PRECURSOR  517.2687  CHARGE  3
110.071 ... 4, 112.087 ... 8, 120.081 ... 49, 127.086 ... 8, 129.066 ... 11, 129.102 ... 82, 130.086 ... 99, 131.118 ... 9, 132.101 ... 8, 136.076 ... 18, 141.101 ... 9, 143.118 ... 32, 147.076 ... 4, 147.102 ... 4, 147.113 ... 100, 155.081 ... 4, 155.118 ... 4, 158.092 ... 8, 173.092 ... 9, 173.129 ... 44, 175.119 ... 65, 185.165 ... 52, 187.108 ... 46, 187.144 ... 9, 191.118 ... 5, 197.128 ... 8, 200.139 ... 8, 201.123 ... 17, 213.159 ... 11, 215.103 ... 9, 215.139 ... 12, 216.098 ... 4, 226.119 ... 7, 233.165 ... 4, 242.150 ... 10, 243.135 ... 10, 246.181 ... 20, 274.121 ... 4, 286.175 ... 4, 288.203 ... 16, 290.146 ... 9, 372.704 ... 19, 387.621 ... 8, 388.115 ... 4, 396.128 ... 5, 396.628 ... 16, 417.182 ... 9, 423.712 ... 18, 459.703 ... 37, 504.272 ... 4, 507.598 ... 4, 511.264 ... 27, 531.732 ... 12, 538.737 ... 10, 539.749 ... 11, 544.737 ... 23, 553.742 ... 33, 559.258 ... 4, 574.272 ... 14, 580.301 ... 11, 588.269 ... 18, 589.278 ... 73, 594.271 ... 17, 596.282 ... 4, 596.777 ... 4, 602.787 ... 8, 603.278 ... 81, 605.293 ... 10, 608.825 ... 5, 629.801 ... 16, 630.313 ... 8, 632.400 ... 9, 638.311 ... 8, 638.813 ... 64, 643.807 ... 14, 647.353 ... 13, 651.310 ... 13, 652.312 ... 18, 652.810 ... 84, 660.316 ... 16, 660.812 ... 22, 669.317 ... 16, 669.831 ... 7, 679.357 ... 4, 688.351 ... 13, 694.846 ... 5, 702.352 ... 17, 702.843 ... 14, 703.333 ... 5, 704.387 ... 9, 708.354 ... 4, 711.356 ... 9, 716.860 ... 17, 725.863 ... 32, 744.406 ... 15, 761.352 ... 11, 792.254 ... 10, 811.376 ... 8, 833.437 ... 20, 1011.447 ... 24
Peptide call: VLQSHISDTSVVVK with a calcium ion in place of two protons (+37.947 Da); the site is not settled
Estimated probability: 0.90
Competing matches: none close
Measured neutral mass: 1548.784 Da
Explained peaks: y1 (147.113) | y2 (246.181) | y3++ (173.129) | y6 (632.400) | y11++ (605.293) | y12++ (669.317) | y13++ (725.863) | b2 (213.159) | b8++ (459.703) | b10++ (553.742) | b11++ (603.278) | b12++ (652.810) | b13++ (702.352) | y1-H2O (129.102) | y1-NH3 (130.086) | y11-H2O++ (596.282) | y11-NH3++ (596.777) | y12-H2O++ (660.316) | y12-NH3++ (660.812) | y13-H2O++ (716.860) | b10-H2O++ (544.737) | b11-H2O++ (594.271) | b12-H2O++ (643.807) | a2 (185.165) | parent-H2O+++ (511.264) | internal SV (187.108) | internal IS (201.123) | internal QS (216.098) | internal LQ (242.150) | internal SVV (286.175) | immonium H (110.071)

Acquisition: Biological source: Homo sapiens. Hair shafts from four body sites of subjects were analysed by label-free shotgun proteomics to test whether protein profiles and genetically variant peptides depend on anatomic site. The aim is forensic identification of individuals and of the site of origin of hair. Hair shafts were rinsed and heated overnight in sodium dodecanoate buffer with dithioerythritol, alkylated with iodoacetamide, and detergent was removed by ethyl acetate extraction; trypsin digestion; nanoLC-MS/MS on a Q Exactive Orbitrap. Proteolysis was carried out with trypsin. Setup: Q Exactive, HCD.